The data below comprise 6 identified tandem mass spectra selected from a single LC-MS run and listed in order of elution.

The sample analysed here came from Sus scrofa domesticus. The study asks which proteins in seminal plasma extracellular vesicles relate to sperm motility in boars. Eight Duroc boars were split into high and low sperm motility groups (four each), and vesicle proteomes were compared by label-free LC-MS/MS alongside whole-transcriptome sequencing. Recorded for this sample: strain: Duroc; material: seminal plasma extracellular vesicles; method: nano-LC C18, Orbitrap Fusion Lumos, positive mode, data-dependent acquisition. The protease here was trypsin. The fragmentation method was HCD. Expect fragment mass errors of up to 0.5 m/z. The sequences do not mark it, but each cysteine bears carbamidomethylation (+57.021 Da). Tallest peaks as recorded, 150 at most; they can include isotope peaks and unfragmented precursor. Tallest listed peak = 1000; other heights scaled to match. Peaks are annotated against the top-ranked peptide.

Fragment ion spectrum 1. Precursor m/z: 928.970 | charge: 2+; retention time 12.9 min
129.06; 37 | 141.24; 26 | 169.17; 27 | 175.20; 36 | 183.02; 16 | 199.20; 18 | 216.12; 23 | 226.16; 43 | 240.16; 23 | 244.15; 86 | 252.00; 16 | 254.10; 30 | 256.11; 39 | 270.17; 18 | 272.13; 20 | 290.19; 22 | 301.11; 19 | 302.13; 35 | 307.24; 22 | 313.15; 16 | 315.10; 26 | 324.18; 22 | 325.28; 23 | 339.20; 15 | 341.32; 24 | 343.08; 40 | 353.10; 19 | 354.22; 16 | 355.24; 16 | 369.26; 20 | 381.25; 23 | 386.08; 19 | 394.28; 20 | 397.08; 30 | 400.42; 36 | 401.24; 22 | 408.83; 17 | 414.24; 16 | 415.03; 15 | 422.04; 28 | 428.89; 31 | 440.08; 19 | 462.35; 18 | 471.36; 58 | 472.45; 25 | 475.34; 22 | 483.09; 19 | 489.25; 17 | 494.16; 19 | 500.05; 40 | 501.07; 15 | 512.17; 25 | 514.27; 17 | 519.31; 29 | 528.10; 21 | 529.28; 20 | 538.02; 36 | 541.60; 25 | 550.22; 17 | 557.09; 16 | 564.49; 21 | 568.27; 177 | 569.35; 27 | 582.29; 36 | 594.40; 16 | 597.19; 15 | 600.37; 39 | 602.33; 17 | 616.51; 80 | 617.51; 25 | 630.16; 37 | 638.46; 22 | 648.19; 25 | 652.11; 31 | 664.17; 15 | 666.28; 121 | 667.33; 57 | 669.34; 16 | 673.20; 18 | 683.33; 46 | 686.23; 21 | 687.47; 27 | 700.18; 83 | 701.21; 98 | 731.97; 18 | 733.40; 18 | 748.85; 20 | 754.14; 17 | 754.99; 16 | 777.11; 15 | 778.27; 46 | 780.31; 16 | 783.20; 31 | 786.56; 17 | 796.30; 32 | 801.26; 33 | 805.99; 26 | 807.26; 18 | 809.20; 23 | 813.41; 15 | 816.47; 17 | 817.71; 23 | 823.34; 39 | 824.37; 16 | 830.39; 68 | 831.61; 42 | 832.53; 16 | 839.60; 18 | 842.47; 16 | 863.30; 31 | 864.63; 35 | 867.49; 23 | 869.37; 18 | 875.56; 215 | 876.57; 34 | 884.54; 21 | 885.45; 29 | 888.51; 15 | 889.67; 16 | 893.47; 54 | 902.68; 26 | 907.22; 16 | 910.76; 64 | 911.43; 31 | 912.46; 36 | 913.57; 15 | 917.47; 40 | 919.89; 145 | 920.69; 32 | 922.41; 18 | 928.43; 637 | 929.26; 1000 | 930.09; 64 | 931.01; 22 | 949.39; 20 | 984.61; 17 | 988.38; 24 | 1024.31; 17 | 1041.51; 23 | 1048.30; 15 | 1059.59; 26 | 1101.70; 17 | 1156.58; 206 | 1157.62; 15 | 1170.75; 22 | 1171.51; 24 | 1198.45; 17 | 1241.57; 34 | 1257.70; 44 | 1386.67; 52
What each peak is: 244.15 y2 +PK, 519.31 y5 +SST, 616.51 y6 +P, 687.47 y7 +A, 816.47 y8 +E, 917.47 y9 +T, 988.38 y10 +A, 1059.59 y11 +A, 1156.58 y12 +P, 1257.70 y13 +T, 1386.67 y14 +E, 893.47 y18^2, 169.17 b2 +AP, 256.11 b3 +S, 343.08 b4 +S, 471.36 b5 +K, 600.37 b6 +E, 701.21 b7 +T, 869.37 b9 +PA, 1041.51 b11 +AT, 1241.57 b13 +EA, 129.06 y1-18, 226.16 y2-18, 414.24 y4-18, 669.34 y7-18, 582.29 b6-18, 683.33 b7-18, 780.31 b8-18, 919.89 precursor-18^2, 472.45 b5+i, 617.51 y6+i, 1157.62 y12+i
Putative peptide: APSSKETPAATEAPSSTPK (0.99)
Protein: Brain abundant membrane attached signal protein 1 (BASP1, A0A8D0PSH7)
Position in protein: 181-199
Taxon: Sus scrofa
Order taken from the database: S15-T17, P18-K19

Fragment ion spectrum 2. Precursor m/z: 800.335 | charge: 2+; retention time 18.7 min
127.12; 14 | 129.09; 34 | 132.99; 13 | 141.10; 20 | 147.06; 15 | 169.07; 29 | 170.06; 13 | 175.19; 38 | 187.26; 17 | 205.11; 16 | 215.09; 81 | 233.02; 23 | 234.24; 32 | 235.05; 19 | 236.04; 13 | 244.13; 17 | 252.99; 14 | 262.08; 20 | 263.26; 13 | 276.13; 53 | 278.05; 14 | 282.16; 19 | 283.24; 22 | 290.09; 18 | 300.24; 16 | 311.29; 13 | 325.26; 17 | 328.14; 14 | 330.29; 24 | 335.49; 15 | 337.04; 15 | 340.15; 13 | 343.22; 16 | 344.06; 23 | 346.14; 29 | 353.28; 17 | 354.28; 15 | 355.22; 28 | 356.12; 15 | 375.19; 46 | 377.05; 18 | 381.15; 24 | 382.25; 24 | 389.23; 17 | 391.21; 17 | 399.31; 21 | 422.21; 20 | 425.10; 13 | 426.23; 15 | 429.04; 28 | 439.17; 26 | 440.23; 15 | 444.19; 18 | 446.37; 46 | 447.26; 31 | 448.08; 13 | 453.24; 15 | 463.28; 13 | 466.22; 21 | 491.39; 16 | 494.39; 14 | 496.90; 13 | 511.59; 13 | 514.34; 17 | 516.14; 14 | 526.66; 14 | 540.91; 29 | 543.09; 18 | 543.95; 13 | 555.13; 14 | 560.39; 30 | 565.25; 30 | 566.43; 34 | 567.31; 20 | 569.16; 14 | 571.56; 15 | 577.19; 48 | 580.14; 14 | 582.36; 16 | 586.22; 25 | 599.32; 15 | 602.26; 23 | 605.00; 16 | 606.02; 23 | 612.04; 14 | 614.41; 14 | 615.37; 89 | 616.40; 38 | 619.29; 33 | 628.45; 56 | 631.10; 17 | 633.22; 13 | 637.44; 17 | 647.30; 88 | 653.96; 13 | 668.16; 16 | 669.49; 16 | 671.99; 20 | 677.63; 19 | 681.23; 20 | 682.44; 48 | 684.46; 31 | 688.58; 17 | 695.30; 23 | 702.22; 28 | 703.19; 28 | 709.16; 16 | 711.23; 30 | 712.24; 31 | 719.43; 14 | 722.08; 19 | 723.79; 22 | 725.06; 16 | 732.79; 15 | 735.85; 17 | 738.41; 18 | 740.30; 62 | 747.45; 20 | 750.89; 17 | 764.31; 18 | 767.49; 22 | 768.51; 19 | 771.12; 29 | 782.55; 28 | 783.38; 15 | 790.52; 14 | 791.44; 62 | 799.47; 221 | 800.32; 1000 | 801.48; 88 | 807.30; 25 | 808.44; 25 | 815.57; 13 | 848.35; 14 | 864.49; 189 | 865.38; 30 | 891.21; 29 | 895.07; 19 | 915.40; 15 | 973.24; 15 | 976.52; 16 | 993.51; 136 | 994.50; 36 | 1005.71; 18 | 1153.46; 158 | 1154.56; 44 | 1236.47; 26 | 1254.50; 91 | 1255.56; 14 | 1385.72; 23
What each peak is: 175.19 y1 +R, 276.13 y2 +T, 375.19 y3 +V, 446.37 y4 +A, 560.39 y5 +N, 647.30 y6 +S, 807.30 y7 +C, 864.49 y8 +G, 993.51 y9 +E, 1153.46 y10 +C, 577.19 y10^2, 1254.50 y11 +T, 750.89 y13^2 +DM, 215.09 b2 +VD, 346.14 b3 +M, 1236.47 y11-18, 328.14 b3-18, 791.44 precursor-18^2, 865.38 y8+i, 994.50 y9+i, 1154.56 y10+i, 1255.56 y11+i
Putative peptide: VDMTCEGCSNAVTR (0.99)
Protein: Copper transport protein ATOX1 (ATOX1, A0A8D0IR62)
Position in protein: 47-60
Taxon: Sus scrofa
Order taken from the database: none

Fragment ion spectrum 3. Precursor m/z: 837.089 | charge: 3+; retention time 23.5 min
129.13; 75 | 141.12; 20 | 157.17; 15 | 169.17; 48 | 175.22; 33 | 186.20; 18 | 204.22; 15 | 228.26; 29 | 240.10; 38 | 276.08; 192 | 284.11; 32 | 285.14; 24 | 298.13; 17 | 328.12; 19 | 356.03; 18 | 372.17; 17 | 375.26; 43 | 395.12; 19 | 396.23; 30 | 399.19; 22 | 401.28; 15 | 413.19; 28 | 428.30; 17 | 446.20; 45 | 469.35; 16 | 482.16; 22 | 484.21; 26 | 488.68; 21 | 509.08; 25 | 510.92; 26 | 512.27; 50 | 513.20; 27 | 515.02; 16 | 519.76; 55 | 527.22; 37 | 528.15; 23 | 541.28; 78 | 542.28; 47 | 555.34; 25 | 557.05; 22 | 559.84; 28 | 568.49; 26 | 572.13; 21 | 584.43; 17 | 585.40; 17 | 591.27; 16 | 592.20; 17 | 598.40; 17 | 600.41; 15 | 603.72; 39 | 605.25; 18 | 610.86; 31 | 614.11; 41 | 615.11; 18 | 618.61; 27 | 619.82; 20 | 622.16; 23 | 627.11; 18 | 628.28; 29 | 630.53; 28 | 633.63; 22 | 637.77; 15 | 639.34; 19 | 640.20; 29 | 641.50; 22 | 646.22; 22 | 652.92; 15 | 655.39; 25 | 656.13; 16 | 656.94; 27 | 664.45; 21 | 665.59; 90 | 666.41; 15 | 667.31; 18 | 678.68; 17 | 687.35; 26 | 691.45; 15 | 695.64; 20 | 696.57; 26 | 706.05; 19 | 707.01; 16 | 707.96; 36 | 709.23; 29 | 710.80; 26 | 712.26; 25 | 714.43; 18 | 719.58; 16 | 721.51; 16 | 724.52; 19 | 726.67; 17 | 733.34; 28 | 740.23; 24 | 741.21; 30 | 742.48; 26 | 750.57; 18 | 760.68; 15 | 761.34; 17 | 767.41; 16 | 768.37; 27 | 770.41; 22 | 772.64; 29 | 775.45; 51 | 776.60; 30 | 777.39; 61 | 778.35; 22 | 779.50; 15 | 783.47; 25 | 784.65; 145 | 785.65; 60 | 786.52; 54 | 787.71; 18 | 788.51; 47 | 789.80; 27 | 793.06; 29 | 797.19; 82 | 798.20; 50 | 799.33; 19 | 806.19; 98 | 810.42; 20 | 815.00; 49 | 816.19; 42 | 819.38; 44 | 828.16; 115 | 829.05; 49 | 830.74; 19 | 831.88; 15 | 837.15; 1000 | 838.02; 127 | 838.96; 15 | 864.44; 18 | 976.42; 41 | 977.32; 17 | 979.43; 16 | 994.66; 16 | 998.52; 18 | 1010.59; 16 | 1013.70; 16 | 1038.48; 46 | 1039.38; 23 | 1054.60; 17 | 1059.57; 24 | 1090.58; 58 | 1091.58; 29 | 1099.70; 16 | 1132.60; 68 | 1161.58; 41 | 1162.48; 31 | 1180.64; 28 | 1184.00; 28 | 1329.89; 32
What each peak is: 276.08 y2 +KE, 375.26 y3 +V, 446.20 y4 +A, 976.42 y9, 1090.58 y10 +N, 1161.58 y11 +A, 665.59 y13^2 +PA, 864.44 y17^2, 240.10 b3 +AAP, 555.34 b6 +ADE, 1180.64 b12, 639.34 b13^2 +P, 767.41 b16^2 +AAN, 977.32 y9+i, 1091.58 y10+i, 1162.48 y11+i
Putative peptide: AAPADEVKPAETPAANSDQTVAVKE (0.99)
Protein: Brain abundant membrane attached signal protein 1 (BASP1, A0A8D0PSH7)
Position in protein: 204-228
Taxon: Sus scrofa
Order taken from the database: A1-P3, A4-E6, V7-K8, P9-T12, S17-V21, K24-E25

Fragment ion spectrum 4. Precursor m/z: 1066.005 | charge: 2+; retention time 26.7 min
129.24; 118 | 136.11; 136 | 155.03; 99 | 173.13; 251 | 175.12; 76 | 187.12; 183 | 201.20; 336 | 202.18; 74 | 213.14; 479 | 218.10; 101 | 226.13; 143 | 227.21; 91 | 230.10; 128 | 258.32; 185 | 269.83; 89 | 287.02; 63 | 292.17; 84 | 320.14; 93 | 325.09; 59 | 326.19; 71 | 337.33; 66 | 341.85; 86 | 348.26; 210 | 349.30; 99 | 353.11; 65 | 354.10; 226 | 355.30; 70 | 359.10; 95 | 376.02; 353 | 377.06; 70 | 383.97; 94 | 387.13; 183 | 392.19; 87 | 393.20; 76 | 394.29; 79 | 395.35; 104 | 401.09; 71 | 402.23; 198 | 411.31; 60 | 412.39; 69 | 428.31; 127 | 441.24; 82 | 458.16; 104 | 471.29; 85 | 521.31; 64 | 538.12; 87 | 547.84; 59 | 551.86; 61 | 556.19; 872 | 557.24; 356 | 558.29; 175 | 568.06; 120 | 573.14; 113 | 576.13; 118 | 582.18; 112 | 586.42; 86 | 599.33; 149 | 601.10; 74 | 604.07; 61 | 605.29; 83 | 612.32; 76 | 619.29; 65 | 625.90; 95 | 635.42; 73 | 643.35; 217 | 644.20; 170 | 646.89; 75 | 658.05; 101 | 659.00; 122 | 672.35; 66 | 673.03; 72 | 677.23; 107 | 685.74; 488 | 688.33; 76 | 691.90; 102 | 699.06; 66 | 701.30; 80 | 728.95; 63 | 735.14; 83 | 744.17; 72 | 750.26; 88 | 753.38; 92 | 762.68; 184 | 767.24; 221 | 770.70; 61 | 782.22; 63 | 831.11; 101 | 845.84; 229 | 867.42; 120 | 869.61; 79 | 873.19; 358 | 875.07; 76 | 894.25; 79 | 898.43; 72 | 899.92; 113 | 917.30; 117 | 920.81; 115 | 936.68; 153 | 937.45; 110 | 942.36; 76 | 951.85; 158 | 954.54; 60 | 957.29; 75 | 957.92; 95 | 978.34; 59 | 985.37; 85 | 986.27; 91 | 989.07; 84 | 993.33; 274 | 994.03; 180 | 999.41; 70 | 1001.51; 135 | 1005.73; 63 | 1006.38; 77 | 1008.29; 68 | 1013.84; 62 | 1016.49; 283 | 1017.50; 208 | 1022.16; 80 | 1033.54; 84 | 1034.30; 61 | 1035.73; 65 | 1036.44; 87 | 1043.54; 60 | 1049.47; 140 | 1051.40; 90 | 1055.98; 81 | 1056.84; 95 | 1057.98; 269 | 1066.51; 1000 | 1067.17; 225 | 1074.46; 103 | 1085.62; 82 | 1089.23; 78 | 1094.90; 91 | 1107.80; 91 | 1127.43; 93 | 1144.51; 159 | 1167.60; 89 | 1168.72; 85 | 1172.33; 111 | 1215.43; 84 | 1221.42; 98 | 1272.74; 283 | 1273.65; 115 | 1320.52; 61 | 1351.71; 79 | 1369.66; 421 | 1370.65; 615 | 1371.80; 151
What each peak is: 218.10 y2 +AK, 402.23 y4 +PS, 556.19 y6 +PG, 643.35 y7 +S, 1016.49 y11, 1144.51 y12 +Q, 1272.74 y14 +GA, 1369.66 y15 +P, 685.74 y15^2, 873.19 y18^2 +PDY, 201.20 b2 +SL, 258.32 b3 +G, 387.13 b4 +E, 599.33 b6 +PD, 129.24 y1-18, 898.43 b9-18, 1370.65 b14-17, 173.13 a2, 230.10 a3, 1057.98 precursor-17^2, 136.11 imm(Y), 557.24 y6+i, 1017.50 y11+i, 1273.65 y14+i, 1371.80 b14-17+i
Putative peptide: SLGEPDYPGAQGNTTSPGPSAK (0.99)
Order taken from the database: S1-L2, P5-D6, G9-A10, G12-T15, P17-G18, P19-S20, A21-K22

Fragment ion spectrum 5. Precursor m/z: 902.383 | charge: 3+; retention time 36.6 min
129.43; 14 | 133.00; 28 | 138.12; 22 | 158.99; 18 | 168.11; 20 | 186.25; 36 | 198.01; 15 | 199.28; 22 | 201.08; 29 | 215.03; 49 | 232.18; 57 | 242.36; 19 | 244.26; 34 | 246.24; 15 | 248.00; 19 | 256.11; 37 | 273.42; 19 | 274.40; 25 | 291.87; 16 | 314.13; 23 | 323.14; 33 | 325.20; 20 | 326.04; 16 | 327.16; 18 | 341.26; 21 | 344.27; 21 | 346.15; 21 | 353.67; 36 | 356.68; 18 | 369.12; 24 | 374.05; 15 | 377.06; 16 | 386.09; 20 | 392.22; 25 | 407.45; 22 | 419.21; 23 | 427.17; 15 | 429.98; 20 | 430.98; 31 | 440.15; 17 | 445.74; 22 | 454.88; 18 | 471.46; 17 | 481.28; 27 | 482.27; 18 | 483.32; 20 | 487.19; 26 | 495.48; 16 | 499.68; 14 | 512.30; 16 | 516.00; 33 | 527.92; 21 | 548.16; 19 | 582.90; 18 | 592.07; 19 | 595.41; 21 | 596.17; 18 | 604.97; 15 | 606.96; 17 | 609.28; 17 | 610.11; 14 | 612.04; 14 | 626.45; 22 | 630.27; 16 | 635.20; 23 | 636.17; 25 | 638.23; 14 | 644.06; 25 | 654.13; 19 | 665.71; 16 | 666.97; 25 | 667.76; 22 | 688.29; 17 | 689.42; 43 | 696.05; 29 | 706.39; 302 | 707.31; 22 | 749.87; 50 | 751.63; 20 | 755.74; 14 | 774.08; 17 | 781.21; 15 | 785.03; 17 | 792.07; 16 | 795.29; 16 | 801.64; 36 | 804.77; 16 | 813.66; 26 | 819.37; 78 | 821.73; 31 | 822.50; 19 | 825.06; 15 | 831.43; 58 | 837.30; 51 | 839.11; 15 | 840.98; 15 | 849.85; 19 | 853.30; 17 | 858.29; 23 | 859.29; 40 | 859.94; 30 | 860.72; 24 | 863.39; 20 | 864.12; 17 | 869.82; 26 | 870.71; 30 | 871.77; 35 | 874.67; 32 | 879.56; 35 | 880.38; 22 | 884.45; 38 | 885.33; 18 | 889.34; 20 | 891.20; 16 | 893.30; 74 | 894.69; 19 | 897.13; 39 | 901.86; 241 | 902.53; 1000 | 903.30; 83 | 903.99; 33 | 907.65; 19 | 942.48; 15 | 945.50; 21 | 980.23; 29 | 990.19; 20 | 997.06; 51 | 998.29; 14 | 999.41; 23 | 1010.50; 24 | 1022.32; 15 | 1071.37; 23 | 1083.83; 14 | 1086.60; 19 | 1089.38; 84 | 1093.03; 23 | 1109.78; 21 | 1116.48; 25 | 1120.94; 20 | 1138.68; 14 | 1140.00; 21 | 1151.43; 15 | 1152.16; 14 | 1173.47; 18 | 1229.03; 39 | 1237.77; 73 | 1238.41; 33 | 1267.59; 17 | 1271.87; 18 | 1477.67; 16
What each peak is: 133.00 y1 +N, 327.16 y3 +HG, 512.30 y5 +KG, 609.28 y6 +P, 706.39 y7 +P, 353.67 y7^2, 837.30 y8 +M, 1267.59 y12, 997.06 y18^2, 1237.77 y23^2, 232.18 b2 +AC, 487.19 b5 +PTG, 244.26 b5^2, 819.37 y8-18, 1173.47 b11-18, 707.31 y7+i
Putative peptide: ACPTGLLCCSASCGNVCMPPKGHGN (0.90)
Protein: WAP domain-containing protein (WFDC10AL, A0A8D0J2P9)
Position in protein: 64-88
Taxon: Sus scrofa
Order taken from the database: A1-C2, P3-G5, C8-C13, G14-C17, K21-G22, H23-G24

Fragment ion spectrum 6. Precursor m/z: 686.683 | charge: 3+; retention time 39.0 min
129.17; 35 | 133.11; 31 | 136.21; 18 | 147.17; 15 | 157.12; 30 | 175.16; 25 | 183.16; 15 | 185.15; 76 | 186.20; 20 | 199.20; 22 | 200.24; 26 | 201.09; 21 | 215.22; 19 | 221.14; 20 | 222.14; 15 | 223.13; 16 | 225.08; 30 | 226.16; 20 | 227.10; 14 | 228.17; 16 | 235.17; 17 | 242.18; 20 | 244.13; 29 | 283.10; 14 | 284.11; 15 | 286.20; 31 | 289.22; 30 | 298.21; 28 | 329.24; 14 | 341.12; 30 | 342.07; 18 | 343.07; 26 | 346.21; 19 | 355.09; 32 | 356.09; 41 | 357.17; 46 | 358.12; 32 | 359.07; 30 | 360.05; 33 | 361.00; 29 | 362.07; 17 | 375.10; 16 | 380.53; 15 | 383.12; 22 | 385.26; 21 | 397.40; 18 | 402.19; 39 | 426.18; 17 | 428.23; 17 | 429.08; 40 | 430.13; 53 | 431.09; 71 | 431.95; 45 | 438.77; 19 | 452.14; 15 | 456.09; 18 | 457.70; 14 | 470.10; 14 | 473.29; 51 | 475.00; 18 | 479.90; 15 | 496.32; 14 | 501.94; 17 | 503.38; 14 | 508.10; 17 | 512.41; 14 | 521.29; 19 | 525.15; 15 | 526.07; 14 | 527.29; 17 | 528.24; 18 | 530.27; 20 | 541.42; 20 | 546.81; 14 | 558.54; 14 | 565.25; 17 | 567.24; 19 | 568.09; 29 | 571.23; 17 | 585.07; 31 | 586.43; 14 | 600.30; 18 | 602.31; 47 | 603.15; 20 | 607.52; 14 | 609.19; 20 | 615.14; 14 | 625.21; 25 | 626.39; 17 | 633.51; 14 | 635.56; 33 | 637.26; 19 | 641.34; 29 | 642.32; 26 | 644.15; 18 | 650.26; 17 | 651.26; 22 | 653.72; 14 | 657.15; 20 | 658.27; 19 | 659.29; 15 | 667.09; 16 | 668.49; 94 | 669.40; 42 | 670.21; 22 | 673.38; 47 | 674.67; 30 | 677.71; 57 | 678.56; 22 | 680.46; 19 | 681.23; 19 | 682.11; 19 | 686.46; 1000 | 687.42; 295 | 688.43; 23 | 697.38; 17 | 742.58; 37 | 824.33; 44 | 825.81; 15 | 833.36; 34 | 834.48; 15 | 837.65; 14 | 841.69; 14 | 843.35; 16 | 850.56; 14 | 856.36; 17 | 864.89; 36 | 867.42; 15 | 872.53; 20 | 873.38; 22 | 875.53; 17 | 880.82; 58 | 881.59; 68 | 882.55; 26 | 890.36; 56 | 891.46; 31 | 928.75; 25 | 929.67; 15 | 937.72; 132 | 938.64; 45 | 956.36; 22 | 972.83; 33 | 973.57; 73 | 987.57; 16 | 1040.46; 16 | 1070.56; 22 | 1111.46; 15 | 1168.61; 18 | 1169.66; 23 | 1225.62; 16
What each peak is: 175.16 y1 +R, 289.22 y2 +N, 402.19 y3 +L, 473.29 y4 +A, 602.31 y5 +E, 673.38 y6 +A, 833.36 y7 +C, 890.36 y8 +G, 633.51 y11^2 +SCQ, 824.33 y14^2 +REP, 880.82 y15^2 +L, 937.72 y16^2 +L, 185.15 b2 +LA, 298.21 b3 +L, 397.40 b7^2, 1168.61 b10 +SCQ, 1225.62 b11 +G, 385.26 y3-17, 873.38 y8-17, 603.15 y5+i, 834.48 y7+i, 891.46 y8+i
Putative peptide: LALLREPSCQGCAEALNR (0.99)
Order taken from the database: L1-A2, R5-P7, S8-Q10